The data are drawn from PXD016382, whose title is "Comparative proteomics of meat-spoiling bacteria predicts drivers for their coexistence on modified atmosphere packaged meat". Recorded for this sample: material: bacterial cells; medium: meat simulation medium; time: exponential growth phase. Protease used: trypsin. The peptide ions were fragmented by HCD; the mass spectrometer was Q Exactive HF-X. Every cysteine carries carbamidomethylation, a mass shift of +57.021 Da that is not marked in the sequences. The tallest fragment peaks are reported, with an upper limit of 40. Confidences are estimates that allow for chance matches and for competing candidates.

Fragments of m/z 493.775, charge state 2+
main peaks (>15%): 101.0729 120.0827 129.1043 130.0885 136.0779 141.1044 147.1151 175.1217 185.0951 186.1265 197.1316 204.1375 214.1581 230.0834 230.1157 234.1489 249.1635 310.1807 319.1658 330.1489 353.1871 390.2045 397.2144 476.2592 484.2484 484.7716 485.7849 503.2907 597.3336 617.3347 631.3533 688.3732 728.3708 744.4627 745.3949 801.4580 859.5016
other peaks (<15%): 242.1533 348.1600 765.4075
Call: QLQNIADGK
Assignment confidence: firm
Chemical formula: C41H71N13O15; Calculated mass: 985.5193 Da; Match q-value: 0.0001; Measured neutral mass: 985.535 Da
Peaks accounted for: {"a1+": 101.0729, "y1-H2O+": 129.1043, "y1-NH3+": 130.0885, "y1+": 147.1151, "y2-H2O+": 186.1265, "y2+": 204.1375, "a2+": 214.1581, "b2+": 242.1533, "y3+": 319.1658, "b3-NH3+": 353.1871, "y4+": 390.2045, "p-H2O++": 484.7716, "y5+": 503.2907, "y6+": 617.3347, "y7-NH3+": 728.3708, "y7+": 745.3949, "b7-H2O+": 765.4075}